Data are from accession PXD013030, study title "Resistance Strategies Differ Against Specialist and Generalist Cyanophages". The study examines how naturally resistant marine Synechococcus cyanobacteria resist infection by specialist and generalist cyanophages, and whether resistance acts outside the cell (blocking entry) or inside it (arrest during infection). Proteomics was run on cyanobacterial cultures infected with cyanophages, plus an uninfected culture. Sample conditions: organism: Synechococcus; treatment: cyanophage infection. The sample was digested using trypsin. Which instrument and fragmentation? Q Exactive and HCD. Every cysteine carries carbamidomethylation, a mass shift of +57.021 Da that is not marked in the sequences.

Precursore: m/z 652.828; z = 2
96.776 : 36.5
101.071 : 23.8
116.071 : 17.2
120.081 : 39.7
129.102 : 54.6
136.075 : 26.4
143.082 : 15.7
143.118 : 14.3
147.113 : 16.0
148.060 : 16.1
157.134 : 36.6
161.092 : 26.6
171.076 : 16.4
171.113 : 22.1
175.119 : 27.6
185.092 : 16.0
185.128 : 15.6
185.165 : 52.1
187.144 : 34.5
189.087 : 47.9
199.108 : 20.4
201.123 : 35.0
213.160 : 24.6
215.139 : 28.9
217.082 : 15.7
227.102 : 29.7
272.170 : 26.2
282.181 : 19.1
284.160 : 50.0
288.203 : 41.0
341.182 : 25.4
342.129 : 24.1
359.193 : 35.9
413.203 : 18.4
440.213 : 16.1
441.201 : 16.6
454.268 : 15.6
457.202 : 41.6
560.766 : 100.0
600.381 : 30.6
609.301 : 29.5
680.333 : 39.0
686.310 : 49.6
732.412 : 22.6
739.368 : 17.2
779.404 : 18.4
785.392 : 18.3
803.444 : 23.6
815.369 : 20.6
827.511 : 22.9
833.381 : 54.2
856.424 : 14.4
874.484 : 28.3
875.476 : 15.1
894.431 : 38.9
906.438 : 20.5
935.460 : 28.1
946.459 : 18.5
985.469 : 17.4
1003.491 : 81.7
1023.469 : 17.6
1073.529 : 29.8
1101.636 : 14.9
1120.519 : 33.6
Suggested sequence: STIGLFTQHTAE
Match confidence: confident
Calculated mass: 1303.6408 Da
Intensity explained: 33%
Bond coverage: 8 of 11
Observed mass: 1303.641 Da
Cleavage: one end was not made by the enzyme
Peak labels: 101.071 -> imm Q | 120.081 -> imm F | 148.060 -> y1 | 161.092 -> a2 | 171.076 -> b2-H2O | 189.087 -> b2 | 284.160 -> b3-H2O | 341.182 -> b4-H2O | 359.193 -> b4 | 454.268 -> b5-H2O | 457.202 -> y4 | 609.301 -> y11 2+ | 686.310 -> y6 | 815.369 -> y7-H2O | 833.381 -> y7 | 946.459 -> y8 | 985.469 -> y9-H2O | 1003.491 -> y9